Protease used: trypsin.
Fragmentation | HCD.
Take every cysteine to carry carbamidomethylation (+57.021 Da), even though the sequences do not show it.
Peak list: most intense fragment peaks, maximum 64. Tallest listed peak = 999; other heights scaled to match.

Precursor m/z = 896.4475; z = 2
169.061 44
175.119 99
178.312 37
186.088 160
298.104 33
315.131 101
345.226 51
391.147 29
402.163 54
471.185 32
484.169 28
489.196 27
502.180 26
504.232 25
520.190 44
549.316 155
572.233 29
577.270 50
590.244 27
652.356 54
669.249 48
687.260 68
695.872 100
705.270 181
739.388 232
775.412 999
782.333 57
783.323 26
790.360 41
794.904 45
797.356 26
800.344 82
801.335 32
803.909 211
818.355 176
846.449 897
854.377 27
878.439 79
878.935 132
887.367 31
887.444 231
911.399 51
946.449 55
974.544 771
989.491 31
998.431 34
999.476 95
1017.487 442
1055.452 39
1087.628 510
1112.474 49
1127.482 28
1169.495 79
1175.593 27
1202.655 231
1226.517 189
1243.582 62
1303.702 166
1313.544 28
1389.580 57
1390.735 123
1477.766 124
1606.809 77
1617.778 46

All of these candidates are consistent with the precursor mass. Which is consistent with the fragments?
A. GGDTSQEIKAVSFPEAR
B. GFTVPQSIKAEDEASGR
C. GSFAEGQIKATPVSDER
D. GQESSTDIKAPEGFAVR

D fits best. How many b and y ions match? 2 for A, 2 for B, 4 for C and 27 for D.

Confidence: high, 99%
Peak assignments:
175.119 → y1
345.226 → y3
549.316 → y5
775.412 → y7
846.449 → y8
974.544 → y9
1087.628 → y10
1202.655 → y11
1303.702 → y12
652.356 → y12++
1390.735 → y13
695.872 → y13++
1477.766 → y14
739.388 → y14++
1606.809 → y15
803.909 → y15++
186.088 → b2
315.131 → b3
402.163 → b4
489.196 → b5
590.244 → b6
705.270 → b7
818.355 → b8
946.449 → b9
1017.487 → b10
1243.582 → b12
1617.778 → b16
794.904 → y15-H2O++
169.061 → b2-NH3
298.104 → b3-NH3
471.185 → b5-H2O
572.233 → b6-H2O
687.260 → b7-H2O
800.344 → b8-H2O
801.335 → b8-NH3
999.476 → b10-H2O
790.360 → a8
989.491 → a10
887.444 → parent-H2O++
391.147 → int(SSTD)